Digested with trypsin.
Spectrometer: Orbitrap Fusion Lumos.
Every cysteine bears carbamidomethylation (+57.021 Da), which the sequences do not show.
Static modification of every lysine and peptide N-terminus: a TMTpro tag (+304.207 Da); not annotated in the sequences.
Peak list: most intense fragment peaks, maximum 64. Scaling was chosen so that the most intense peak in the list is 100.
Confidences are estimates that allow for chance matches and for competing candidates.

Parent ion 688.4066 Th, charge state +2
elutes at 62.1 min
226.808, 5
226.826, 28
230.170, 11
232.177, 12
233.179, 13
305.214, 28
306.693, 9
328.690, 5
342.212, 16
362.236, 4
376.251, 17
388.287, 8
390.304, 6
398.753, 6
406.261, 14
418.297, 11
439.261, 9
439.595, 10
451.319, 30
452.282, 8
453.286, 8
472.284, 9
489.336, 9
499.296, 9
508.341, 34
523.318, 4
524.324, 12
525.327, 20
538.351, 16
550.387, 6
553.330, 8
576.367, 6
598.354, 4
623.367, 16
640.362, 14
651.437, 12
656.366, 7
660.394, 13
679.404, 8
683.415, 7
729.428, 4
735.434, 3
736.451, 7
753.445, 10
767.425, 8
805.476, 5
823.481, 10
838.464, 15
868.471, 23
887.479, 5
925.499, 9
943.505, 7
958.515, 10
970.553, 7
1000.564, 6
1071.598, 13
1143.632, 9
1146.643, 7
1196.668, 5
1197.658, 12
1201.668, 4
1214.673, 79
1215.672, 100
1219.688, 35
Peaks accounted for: 305.21 intact tag, 406.26 b1, 451.32 y1, 508.34 y2, 553.33 b2, 623.37 y3, 640.36 b3, 679.40 precursor-H2O^2, 735.43 b4-H2O, 736.45 y4, 753.45 b4, 805.48 y5-H2O, 823.48 y5, 868.47 b5, 925.50 b6, 970.55 y6
Plausible peptides:
1. TFSIDGK | confident
PTMs: only the fixed ones
Chemical formula: C50[13C]14H104N10[15N]4O18
Share of listed intensity explained: 26%
Cleavages seen: 6 of 6
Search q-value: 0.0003
Residues whose order the peaks leave open: none